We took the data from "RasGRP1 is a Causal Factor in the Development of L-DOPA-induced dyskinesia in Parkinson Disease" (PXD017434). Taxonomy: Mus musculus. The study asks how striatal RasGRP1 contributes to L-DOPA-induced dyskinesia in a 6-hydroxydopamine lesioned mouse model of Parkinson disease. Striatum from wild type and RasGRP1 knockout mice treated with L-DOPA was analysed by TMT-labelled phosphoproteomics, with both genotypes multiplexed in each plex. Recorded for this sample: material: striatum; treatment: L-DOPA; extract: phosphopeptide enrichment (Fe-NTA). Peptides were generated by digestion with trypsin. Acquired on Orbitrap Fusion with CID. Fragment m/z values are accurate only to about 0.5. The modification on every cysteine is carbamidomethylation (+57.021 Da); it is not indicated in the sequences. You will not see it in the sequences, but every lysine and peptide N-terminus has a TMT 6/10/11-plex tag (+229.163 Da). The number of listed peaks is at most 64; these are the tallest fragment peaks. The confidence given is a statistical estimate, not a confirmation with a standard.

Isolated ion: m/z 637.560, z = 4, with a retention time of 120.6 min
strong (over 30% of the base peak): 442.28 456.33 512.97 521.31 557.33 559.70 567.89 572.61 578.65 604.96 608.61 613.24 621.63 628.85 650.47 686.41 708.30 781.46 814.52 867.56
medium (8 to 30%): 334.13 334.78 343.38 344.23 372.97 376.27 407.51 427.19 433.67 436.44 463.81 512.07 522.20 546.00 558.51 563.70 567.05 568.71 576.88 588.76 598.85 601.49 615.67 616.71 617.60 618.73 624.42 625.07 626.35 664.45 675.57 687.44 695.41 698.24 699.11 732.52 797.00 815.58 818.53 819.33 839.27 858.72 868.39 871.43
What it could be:
1) IVDEQGDM[+15.9949]DFQIS[+79.9663]PDRK: confident, 99%
PTMs: oxidation on M8 and phosphorylation on S13
Formula: C100[13C]8H174N25[15N]2O39PS
Calculated mass: 2546.2130 Da
Share of listed intensity explained: 54%
Bond coverage: 12 of 16
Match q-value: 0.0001
Protein's organism: Mus musculus
Neutral mass: 2546.211 Da
Stretches of unproven order: F10-Q11, S13-R16
Identified fragments: 376.27 [y1], 456.33 [y5^2], 512.97 [y6^2], 650.47 [y8^2], 708.30 [y9^2], 781.46 [y10^2], 521.31 [y10^3], 559.70 [y11^3], 867.56 [y12^2], 578.65 [y12^3], 621.63 [y13^3], 343.38 [b1], 442.28 [b2], 557.33 [b3], 686.41 [b4], 814.52 [b5], 871.43 [b6], 625.07 [b9^2], 613.24 [precursor-H3PO4^4], 558.51 [b3 M+1], 687.44 [b4 M+1], 815.58 [b5 M+1]